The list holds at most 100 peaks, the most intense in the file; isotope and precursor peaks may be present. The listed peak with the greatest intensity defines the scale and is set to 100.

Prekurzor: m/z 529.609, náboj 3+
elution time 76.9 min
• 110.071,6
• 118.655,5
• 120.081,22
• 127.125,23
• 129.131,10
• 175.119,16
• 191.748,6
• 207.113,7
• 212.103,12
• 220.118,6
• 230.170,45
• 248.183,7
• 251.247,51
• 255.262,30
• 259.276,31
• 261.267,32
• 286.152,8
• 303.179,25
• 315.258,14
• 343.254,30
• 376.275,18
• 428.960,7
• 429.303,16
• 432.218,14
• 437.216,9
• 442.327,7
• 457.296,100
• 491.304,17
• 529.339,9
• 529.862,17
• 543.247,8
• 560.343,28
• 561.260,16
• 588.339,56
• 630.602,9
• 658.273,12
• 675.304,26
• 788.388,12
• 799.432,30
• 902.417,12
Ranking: {"[+229.1629]-LNMPNLNEEQR": "99%"}
Modified residues: a TMT 6/10/11-plex tag on the N-terminus
Molecular formula: C63[13C]4H112N19[15N]O22S
Calculated mass: 1585.8085 Da
Intensity explained: 64%
Bond coverage: 10 of 10
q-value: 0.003
Source protein: Immunoglobulin G-binding protein A (spa, P38507)
Protein's organism: Staphylococcus aureus
Precursor neutral mass: 1585.805 Da
Order taken from the database: none
Peak labels: 127.13 = tag reporter, 129.13 = tag reporter, 175.12 = y1, 212.10 = internal PN, 230.17 = tag ion, 286.15 = y2-NH3, 303.18 = y2, 315.26 = a1, 343.25 = b1, 429.30 = a2, 432.22 = y3, 457.30 = b2, 543.25 = y4-H2O, 560.34 = a3, 561.26 = y4, 588.34 = b3, 658.27 = y5-NH3, 675.30 = y5, 788.39 = y6, 799.43 = b5, 902.42 = y7

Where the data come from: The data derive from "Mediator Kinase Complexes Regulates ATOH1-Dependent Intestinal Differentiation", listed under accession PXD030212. The sample originates from Mus musculus. Experimental condition: material: small intestinal organoids. The digesting enzyme was trypsin. Note that the instrument was Orbitrap Exploris 480.